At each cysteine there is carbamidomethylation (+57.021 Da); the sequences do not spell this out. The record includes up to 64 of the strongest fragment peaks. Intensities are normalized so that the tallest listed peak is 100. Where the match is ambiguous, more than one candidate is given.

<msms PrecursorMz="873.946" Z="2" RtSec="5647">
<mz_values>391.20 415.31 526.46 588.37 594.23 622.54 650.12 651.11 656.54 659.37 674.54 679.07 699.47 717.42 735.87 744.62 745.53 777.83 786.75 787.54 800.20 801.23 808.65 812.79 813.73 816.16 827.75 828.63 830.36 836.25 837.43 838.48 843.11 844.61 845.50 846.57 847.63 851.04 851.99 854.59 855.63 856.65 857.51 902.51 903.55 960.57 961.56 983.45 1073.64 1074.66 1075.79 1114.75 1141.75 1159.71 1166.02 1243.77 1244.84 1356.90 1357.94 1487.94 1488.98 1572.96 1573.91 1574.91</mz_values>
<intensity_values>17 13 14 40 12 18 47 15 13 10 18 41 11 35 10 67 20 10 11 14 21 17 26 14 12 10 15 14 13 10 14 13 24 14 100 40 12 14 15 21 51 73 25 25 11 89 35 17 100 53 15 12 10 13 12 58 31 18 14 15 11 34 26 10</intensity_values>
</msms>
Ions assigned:
b3+	391.20
y5+	588.37
y10++	622.54
b5+	674.54
y11++	679.07
y6-H2O+	699.47
y6+	717.42
y12++	744.62
b6+	787.54
y13++	808.65
y7+	845.50
y7+ isotope	846.57
b7+	902.51
b7+ isotope	903.55
y8+	960.57
y8+ isotope	961.56
y9+	1073.64
y9+ isotope	1074.66
b9+	1159.71
y10+	1243.77
y10+ isotope	1244.84
y11+	1356.90
y11+ isotope	1357.94
y12+	1487.94
y12+ isotope	1488.98
b13+	1572.96
b13+ isotope	1573.91
Match: MQMLK[Acetyl]LDKENAIDR [45%]; else MQMLK[Acetyl]LDKENALDR [45%]
Observed mass: 1745.877 Da

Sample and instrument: Taxon: Homo sapiens. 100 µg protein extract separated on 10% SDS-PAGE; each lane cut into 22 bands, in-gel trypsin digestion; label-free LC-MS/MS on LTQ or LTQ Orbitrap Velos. Sample conditions: material: carotid atherosclerotic plaque tissue; clinical group: carotid atherosclerosis; method: SDS-PAGE in-gel tryptic digest, label-free LC-MS/MS; fraction: gel band 14. Digestion was done with trypsin. Fragmentation was done with CID. Fragment m/z values are accurate only to about 0.5.